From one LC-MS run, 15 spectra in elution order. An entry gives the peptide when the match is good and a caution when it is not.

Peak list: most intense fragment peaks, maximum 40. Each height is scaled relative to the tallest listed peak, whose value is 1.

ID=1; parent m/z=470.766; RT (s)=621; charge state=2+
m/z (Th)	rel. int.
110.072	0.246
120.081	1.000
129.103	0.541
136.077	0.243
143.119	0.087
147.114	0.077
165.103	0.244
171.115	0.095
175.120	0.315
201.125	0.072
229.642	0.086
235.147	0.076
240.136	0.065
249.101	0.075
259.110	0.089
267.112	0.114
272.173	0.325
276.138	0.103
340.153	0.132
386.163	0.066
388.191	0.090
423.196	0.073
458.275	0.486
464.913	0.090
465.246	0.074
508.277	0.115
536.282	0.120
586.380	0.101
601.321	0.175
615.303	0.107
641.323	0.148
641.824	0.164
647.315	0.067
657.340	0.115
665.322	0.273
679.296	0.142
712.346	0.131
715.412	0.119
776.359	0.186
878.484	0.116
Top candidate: AVLAGAADPR - fairly high, 90%
PTMs: none
Monoisotopic mass: 939.5138 Da
Share of listed intensity explained: 13%
Cleavages seen: 4 of 9
Protein's organism: Acididesulfobacillus acetoxydans
Stretches of unproven order: A1-V2, A4-D8
Peak identities:
175.120	y1
272.173	y2
657.340	y7
171.115	b2
143.119	a2

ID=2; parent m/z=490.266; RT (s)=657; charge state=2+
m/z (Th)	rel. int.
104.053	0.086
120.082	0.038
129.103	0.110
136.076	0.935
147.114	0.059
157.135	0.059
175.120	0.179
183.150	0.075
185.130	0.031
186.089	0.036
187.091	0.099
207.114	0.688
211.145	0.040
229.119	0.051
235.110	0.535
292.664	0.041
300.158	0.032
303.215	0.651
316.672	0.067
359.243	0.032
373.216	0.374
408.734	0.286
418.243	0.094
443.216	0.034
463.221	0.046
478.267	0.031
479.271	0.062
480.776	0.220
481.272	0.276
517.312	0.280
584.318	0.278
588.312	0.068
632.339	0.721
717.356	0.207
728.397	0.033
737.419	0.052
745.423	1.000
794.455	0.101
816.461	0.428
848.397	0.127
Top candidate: YALDVDKR - high, 99%
PTMs: none
Monoisotopic mass: 978.5134 Da
Share of listed intensity explained: 76%
Cleavages seen: 7 of 7
Protein's organism: Acididesulfobacillus acetoxydans
Stretches of unproven order: none
Peak identities:
175.120	y1
303.215	y2
418.243	y3
517.312	y4
632.339	y5
316.672	y5^2
745.423	y6
373.216	y6^2
816.461	y7
408.734	y7^2
235.110	b2
463.221	b4
728.397	y6-NH3
207.114	a2
157.135	internal AL-CO
185.130	internal AL
229.119	internal LD
300.158	internal ALD
443.216	internal LDVD
136.076	immonium Y

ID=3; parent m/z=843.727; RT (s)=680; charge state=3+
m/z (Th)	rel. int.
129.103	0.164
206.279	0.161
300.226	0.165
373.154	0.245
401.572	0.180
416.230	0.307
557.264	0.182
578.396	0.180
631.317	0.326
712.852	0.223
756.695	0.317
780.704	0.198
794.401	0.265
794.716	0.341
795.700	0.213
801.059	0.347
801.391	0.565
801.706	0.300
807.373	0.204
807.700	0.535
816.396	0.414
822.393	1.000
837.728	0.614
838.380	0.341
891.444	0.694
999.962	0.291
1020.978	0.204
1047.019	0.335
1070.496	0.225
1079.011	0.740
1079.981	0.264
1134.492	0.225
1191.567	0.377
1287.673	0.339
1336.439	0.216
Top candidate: M[+15.9949]PQGTTYM[+15.9949]YHAQDKTLNTPGSR - fairly high, 90%
PTMs: oxidation on M1 and oxidation on M8
Monoisotopic mass: 2528.1424 Da
Share of listed intensity explained: 45%
Cleavages seen: 8 of 21
Protein's organism: Acididesulfobacillus acetoxydans
Stretches of unproven order: P2-Q3, G4-T5, T6-M8, Y9-H10, A11-L16, N17-T18, P19-G20, S21-R22
Peak identities:
416.230	y4
631.317	y6
1287.673	y12
794.401	y14^2
999.962	y17^2
1079.011	y19^2
1191.567	y21^2
794.716	y21^3
373.154	b3
1134.492	b20^2
1070.496	y19-NH3^2
822.393	parent-CH4SO^3
837.728	parent-H2O^3

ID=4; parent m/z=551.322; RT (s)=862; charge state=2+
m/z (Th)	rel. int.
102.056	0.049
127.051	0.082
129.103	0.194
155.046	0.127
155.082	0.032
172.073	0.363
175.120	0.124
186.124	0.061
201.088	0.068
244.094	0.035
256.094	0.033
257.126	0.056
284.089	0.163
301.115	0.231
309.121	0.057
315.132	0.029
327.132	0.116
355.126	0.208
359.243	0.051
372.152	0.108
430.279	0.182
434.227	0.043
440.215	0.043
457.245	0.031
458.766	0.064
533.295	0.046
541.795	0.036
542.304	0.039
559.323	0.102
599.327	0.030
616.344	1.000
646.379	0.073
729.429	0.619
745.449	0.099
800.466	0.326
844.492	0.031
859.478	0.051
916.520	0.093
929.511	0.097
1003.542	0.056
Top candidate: AANVVLVGTEK via the M+1 peak - fairly high, 85%
PTMs: none
Monoisotopic mass: 1099.6237 Da
Share of listed intensity explained: 11%
Cleavages seen: 5 of 10
Stretches of unproven order: A1-N3, G8-K11
Peak identities:
434.227	y4
533.295	y5
646.379	y6
745.449	y7
257.126	b3
129.103	y1-H2O
542.304	parent-NH3^2
102.056	immonium E
Probable co-eluting peptide: GNEALGEAAIR (2+), giving b2 172.073, y1 175.120, b3 301.115, y3 359.243, b4 372.152, y4 430.279, y5 559.323, y6 616.344, y7 729.429, y8 800.466, y9 929.511

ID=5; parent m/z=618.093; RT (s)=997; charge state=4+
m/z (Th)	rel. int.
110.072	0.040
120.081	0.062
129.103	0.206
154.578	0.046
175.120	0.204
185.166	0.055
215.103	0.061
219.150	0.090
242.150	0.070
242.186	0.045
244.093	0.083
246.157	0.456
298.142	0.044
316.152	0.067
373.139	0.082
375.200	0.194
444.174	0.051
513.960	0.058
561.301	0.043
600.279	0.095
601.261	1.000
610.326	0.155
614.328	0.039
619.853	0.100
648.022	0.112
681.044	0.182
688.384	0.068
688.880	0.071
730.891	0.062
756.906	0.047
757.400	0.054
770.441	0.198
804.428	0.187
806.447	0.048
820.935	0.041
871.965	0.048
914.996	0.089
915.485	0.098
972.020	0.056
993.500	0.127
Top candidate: VDTIVISTQHHPQIAQEQIRR - high, 99%
PTMs: none
Monoisotopic mass: 2468.3248 Da
Share of listed intensity explained: 27%
Cleavages seen: 10 of 20
Protein's organism: Acididesulfobacillus acetoxydans
Stretches of unproven order: V1-D2, S7-Q9, P12-A15, Q16-R20
Peak identities:
175.120	y1
619.853	y10^2
688.384	y11^2
756.906	y12^2
914.996	y15^2
610.326	y15^3
648.022	y16^3
681.044	y17^3
215.103	b2
316.152	b3
820.935	b15^2
298.142	b3-H2O
110.072	immonium H
688.880	y11^2 isotope

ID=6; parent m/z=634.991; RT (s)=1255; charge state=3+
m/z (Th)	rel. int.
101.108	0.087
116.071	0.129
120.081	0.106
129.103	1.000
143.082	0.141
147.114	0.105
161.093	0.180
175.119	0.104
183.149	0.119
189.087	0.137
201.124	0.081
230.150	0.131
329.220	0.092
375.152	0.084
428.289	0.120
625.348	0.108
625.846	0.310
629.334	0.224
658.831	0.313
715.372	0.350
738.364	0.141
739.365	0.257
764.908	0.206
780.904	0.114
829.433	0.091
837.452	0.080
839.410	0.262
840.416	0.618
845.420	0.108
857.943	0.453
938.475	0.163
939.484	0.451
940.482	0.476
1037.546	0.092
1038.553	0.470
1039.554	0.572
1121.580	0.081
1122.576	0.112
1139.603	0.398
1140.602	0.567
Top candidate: STGEVLGMDRNFGHALAK - fairly high, 90%
PTMs: none
Monoisotopic mass: 1901.9418 Da
Share of listed intensity explained: 33%
Cleavages seen: 6 of 17
Protein's organism: Acididesulfobacillus acetoxydans
Stretches of unproven order: S1-T2, G7-A17
Peak identities:
147.114	y1
658.831	y12^2
715.372	y13^2
764.908	y14^2
829.433	y15^2
857.943	y16^2
189.087	b2
375.152	b4
129.103	y1-H2O
201.124	y2-NH3
161.093	a2
101.108	immonium K
120.081	immonium F
Probable co-eluting peptide: KTVVTGVEMFR (2+), giving y1 175.119, b2 230.150, b3 329.220, b4 428.289, y6 738.364, y7 839.410, y8 938.475, y9 1037.546

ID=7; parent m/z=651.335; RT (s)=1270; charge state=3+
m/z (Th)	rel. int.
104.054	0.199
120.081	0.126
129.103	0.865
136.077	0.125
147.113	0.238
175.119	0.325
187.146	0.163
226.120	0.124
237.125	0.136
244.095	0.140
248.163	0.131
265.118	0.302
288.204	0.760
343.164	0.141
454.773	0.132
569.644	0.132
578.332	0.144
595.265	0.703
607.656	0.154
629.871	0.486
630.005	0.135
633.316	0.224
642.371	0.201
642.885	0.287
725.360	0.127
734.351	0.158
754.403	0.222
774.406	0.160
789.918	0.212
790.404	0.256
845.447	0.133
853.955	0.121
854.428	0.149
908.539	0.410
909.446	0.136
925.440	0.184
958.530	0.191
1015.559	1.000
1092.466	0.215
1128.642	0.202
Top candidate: MNKAELVAAVAEKTDM[+15.9949]SK - fairly high, 90%
PTMs: oxidation on M16
Monoisotopic mass: 1950.9754 Da
Share of listed intensity explained: 31%
Cleavages seen: 8 of 17
Protein's organism: Acididesulfobacillus acetoxydans
Stretches of unproven order: E5-L6, V7-V10, A11-E12, K13-S17
Peak identities:
147.113	y1
725.360	y6
925.440	y8
633.316	y12^2
754.403	y14^2
789.918	y15^2
853.955	y16^2
569.644	y16^3
607.656	y17^3
129.103	y1-H2O
790.404	y7-CH4SO
845.447	y16-NH3^2
630.005	parent-CH4SO^3
104.054	immonium M

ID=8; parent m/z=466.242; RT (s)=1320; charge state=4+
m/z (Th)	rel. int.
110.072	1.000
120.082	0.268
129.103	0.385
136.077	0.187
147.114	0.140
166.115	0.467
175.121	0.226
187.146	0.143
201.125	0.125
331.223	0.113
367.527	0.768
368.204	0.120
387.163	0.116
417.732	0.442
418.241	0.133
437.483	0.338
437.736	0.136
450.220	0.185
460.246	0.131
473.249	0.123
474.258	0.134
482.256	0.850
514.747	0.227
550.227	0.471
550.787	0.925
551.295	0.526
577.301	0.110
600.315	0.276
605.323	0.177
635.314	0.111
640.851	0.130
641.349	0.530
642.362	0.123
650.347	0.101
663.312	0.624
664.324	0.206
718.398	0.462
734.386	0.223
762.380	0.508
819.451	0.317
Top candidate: DRDYLVHEVAFADRR - high, 99%
PTMs: none
Monoisotopic mass: 1860.9231 Da
Share of listed intensity explained: 71%
Cleavages seen: 10 of 14
Protein's organism: Acididesulfobacillus acetoxydans
Stretches of unproven order: R2-D3, A10-D13
Peak identities:
175.121	y1
331.223	y2
166.115	y2^2
368.204	y6^2
417.732	y7^2
482.256	y8^2
550.787	y9^2
367.527	y9^3
600.315	y10^2
437.483	y14^4
387.163	b3
550.227	b4
663.312	b5
762.380	b6
450.220	b7^2
514.747	b8^2
473.249	y8-H2O^2
664.324	b11-H2O^2
635.314	a5
734.386	a6
110.072	immonium H
120.082	immonium F
136.077	immonium Y
437.736	y14^4 isotope

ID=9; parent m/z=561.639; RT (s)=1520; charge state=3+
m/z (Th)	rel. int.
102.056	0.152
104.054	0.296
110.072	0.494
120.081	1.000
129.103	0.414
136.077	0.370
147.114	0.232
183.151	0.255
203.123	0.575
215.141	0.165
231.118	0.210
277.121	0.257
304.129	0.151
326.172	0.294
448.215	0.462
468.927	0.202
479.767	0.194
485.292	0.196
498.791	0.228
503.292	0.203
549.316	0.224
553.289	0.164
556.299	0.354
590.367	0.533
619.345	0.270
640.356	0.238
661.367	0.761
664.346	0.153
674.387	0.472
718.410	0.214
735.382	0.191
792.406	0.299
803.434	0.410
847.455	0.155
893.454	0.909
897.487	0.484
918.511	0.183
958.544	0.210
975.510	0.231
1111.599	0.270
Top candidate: LTM[+15.9949]PLDVGSLHLTNR - high, 99%
PTMs: oxidation on M3
Monoisotopic mass: 1681.8821 Da
Share of listed intensity explained: 30%
Cleavages seen: 7 of 14
Protein's organism: Acididesulfobacillus acetoxydans
Stretches of unproven order: L1-T2, P4-L5, G8-L10, L12-R15
Peak identities:
503.292	y4
640.356	y5
897.487	y8
498.791	y9^2
1111.599	y10
556.299	y10^2
661.367	y12^2
215.141	b2
485.292	y4-H2O
326.172	internal PLD
104.054	immonium M
110.072	immonium H

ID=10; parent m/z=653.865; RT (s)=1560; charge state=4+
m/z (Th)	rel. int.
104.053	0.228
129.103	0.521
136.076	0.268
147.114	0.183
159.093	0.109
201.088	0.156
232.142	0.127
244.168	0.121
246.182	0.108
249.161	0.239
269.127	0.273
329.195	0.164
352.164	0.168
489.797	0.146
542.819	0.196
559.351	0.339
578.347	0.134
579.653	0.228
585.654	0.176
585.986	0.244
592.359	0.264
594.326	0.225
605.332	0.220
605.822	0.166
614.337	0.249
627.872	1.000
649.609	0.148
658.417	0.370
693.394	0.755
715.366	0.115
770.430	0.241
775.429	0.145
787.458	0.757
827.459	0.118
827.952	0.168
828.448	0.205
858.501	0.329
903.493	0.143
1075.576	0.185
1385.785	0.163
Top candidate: YLKGQGRPLAVAMPGNTAEVAEIVK - high, 99%
PTMs: none
Monoisotopic mass: 2611.4156 Da
Share of listed intensity explained: 78%
Cleavages seen: 12 of 24
Protein's organism: Acididesulfobacillus acetoxydans
Stretches of unproven order: Y1-A10, P14-G15, A21-I23
Peak identities:
147.114	y1
246.182	y2
559.351	y5
658.417	y6
787.458	y7
858.501	y8
614.337	y12^2
715.366	y14^2
542.819	b10^2
592.359	b11^2
627.872	b12^2
1385.785	b13
693.394	b13^2
770.430	b15^2
827.459	b16^2
585.654	b17^3
129.103	y1-H2O
605.332	y12-H2O^2
605.822	y12-NH3^2
249.161	a2
649.609	parent-NH3^4
201.088	internal AE
269.127	internal PGN
104.053	immonium M
136.076	immonium Y
585.986	b17^3 isotope

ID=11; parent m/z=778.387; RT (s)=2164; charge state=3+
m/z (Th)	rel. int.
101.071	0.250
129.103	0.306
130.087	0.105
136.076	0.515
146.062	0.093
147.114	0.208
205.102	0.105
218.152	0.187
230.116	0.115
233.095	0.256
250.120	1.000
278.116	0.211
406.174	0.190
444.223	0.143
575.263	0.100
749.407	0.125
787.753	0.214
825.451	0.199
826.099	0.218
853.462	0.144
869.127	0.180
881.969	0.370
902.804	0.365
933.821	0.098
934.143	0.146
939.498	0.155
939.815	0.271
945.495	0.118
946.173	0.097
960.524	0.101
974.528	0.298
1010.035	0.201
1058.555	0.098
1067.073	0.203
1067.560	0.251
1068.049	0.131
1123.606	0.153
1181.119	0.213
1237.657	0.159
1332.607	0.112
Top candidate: TTDVTGVITLPEGTEMIMPGDR - low, 60%
Peak identities:
444.223	y4
1332.607	y12
575.263	b6

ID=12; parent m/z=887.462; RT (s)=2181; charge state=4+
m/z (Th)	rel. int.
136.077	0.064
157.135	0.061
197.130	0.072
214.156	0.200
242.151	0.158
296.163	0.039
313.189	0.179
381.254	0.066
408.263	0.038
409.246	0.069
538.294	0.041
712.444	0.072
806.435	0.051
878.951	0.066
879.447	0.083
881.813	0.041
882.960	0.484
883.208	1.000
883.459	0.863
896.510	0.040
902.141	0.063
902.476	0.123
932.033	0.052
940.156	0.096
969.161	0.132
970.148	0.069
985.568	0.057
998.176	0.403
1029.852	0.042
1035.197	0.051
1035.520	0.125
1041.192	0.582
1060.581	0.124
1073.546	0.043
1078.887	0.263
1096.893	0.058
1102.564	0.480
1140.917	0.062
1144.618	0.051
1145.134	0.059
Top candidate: QLAIESSNGTETGSDRTQIVTELQQLRSEISR - fairly high, 90%
PTMs: none
Monoisotopic mass: 3545.7921 Da
Share of listed intensity explained: 81%
Cleavages seen: 9 of 31
Protein's organism: Acididesulfobacillus acetoxydans
Stretches of unproven order: Q1-L2, G9-E11, T12-R27, S28-R32
Peak identities:
296.163	y5^2
806.435	y21^3
902.141	y24^3
940.156	y25^3
969.161	y26^3
998.176	y27^3
1041.192	y28^3
1078.887	y29^3
1102.564	y30^3
242.151	b2
313.189	b3
408.263	b4-H2O
409.246	b4-NH3
538.294	b5-NH3
1035.520	b20-H2O^2
214.156	a2
882.960	parent-H2O^4
883.208	parent-NH3^4
883.459	parent-NH3^4 isotope
902.476	y24^3 isotope

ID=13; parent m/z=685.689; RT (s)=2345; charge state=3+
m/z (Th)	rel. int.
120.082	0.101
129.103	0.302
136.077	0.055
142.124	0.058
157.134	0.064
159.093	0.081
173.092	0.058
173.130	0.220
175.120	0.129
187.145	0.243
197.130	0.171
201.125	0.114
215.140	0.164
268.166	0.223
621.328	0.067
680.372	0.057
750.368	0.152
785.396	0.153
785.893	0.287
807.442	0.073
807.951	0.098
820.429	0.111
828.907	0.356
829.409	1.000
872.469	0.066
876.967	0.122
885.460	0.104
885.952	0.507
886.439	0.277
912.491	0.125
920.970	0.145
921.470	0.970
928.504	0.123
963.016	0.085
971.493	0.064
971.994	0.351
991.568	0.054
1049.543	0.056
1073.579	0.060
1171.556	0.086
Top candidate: LTALSAEEQEALSSFFRR - fairly high, 90%
PTMs: none
Monoisotopic mass: 2054.0433 Da
Share of listed intensity explained: 27%
Cleavages seen: 5 of 17
Protein's organism: Acididesulfobacillus acetoxydans
Stretches of unproven order: A3-L4, A6-R17
Peak identities:
175.120	y1
785.396	y13^2
828.907	y14^2
920.970	y16^2
971.493	y17^2
215.140	b2
197.130	b2-H2O
268.166	b3-H2O
187.145	a2
120.082	immonium F
785.893	y13^2 isotope

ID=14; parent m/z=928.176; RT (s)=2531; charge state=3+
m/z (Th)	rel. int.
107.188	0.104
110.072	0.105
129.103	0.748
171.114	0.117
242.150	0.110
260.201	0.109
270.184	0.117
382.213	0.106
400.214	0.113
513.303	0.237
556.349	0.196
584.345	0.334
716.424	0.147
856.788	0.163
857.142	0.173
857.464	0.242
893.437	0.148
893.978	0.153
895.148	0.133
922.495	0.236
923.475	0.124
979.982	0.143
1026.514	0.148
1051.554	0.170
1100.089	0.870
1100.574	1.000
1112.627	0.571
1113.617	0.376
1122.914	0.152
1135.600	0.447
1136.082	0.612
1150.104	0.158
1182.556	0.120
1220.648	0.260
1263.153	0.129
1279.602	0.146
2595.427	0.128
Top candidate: VDKGLAPLSDGVQMMKPIADLDDLLK - fairly high, 90%
PTMs: none
Monoisotopic mass: 2781.4656 Da
Share of listed intensity explained: 54%
Cleavages seen: 10 of 25
Protein's organism: Acididesulfobacillus acetoxydans
Stretches of unproven order: D2-K3, L8-D10, G11-K16, P17-D20, L21-L24, L25-K26
Peak identities:
260.201	y2
716.424	y6
1112.627	y10
893.978	y16^2
1051.554	y19^2
1100.089	y20^2
1135.600	y21^2
1220.648	y23^2
895.148	y25^3
400.214	b4
513.303	b5
584.345	b6
129.103	y1-H2O
382.213	b4-H2O
556.349	a6
922.495	parent-NH3^3
171.114	internal GL
242.150	internal GLA

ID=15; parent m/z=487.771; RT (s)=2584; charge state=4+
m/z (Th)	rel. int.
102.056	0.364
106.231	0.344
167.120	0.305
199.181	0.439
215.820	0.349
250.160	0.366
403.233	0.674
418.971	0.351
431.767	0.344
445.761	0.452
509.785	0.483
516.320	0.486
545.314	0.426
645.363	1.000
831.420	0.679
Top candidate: VKHPSEIVQVGEEIEVR - fairly high, 90%
PTMs: none
Monoisotopic mass: 1947.0425 Da
Share of listed intensity explained: 59%
Cleavages seen: 6 of 16
Protein's organism: Acididesulfobacillus acetoxydans
Stretches of unproven order: V1-V8, G11-E12, E15-R17
Peak identities:
403.233	y3
516.320	y4
645.363	y5
831.420	y7
445.761	b8^2
509.785	b9^2
102.056	immonium E

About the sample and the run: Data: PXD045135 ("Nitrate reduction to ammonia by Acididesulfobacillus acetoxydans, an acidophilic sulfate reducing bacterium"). Sample: Acididesulfobacillus acetoxydans. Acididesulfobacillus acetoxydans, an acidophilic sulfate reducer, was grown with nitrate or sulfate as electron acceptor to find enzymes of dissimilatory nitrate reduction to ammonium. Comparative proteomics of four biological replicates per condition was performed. The sample: strain: DSM 29876; material: cells; medium: anoxic basal medium with glycerol and yeast extract; time: mid-exponential phase; treatment: nitrate as electron acceptor (20 mM nitrate). The enzyme used for digestion was trypsin. Fragmentation: HCD; instrument: Orbitrap Exploris 480.